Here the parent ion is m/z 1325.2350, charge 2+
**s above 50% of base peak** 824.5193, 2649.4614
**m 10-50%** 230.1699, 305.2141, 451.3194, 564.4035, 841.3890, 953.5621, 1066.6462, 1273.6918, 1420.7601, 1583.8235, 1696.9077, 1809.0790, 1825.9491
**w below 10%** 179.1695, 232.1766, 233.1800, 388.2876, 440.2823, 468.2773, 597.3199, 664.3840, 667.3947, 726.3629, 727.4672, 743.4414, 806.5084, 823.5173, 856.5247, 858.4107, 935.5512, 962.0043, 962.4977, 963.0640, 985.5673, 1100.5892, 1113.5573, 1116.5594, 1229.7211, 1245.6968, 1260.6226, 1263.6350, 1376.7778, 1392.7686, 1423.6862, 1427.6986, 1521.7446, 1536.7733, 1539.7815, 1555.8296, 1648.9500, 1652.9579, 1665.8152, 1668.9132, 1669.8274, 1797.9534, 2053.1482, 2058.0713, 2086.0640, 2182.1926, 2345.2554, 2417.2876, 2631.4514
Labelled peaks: 451.32 -> y1, 564.40 -> y2, 727.47 -> y3, 824.52 -> y4, 953.56 -> y5, 1066.65 -> y6, 1376.78 -> y8, 1809.08 -> y9, 2053.15 -> y11, 2182.19 -> y12, 468.28 -> b1, 597.32 -> b2, 726.36 -> b3, 841.39 -> b4, 1273.69 -> b5, 1420.76 -> b6, 1583.82 -> b7, 1696.91 -> b8, 1825.95 -> b9, 962.00 -> b10++, 2086.06 -> b11, 806.51 -> y4-H2O, 935.55 -> y5-H2O, 440.28 -> a1, 1245.70 -> a5, 1392.77 -> a6, 1555.83 -> a7, 1668.91 -> a8, 1797.95 -> a9, 2058.07 -> a11, 2649.46 -> p, 743.44 -> internal K(tmtpro)FY, 856.52 -> internal K(tmtpro)FYL, 305.21 -> cleaved tag, 962.50 -> b10++ M+1
Rank 1: (tmtpro)-YEEDK(tmtpro)FYLEPYLK(tmtpro) (0.99)
Precursor mass error: -0.2 ppm | Explained intensity: 83% | Bonds covered: 12 of 12 | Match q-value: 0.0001 | Observed mass: 2648.455 Da | Order taken from the database: none

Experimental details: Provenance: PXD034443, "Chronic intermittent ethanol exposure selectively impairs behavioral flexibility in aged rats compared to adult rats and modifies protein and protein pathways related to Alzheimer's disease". The sample material stems from Rattus norvegicus. Experimental condition: material: hippocampus; time: aged (70 weeks old at start); tmt mix: ethanol gavage and water gavage rats; fraction: 3. The proteins were cleaved with trypsin. Which instrument? Q Exactive HF.